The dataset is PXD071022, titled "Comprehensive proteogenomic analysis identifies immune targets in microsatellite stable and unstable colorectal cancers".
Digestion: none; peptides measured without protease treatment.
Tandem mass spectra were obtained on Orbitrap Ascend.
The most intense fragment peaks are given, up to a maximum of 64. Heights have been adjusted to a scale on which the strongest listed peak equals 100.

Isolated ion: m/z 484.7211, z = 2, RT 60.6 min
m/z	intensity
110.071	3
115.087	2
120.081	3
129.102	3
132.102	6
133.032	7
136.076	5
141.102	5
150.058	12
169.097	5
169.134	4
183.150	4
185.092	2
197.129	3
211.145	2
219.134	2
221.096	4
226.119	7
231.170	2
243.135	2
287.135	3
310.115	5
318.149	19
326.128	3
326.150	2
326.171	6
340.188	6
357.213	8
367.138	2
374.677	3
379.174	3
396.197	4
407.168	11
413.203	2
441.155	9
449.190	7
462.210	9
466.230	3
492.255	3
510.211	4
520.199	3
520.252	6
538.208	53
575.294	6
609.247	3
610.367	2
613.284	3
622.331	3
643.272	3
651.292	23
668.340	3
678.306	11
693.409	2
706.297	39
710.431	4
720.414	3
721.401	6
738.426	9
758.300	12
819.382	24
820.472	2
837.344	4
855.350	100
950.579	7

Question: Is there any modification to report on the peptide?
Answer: Nope.

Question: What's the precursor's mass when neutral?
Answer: The value is 967.428 Da, the product of (m/z − 1.00728) and 2.

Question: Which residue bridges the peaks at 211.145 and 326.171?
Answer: Gap of 115.026 observed, consistent with residue mass 115.027 for aspartate (D).

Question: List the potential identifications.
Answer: LPDGHMPAM
ID confidence: very high, 99%
Not ruled out: -

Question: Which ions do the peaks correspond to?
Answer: {"imm(H)": 110.071, "int. PA-CO": 141.102, "y1": 150.058, "int. PA": 169.097, "a2": 183.150, "b2": 211.145, "y2": 221.096, "int. DGH": 310.115, "y3": 318.149, "int. GHM": 326.128, "b6 2+": 326.150, "b3": 326.171, "b7 2+": 374.677, "int. PDGH": 407.168, "int. DGHM": 441.155, "y4": 449.190, "a5": 492.255, "b5": 520.252, "int. PDGHM": 538.208, "y6": 643.272, "b6": 651.292, "y7": 758.300, "b8": 819.382, "y8-H2O": 837.344, "y8": 855.350}

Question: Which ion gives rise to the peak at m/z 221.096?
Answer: The ion y2 accounts for m/z 221.096: the last 2 residues (AM), charge 1+.

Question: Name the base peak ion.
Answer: The signal at m/z 855.350 corresponds to y8, namely the last 8 residues (PDGHMPAM), charge 1+.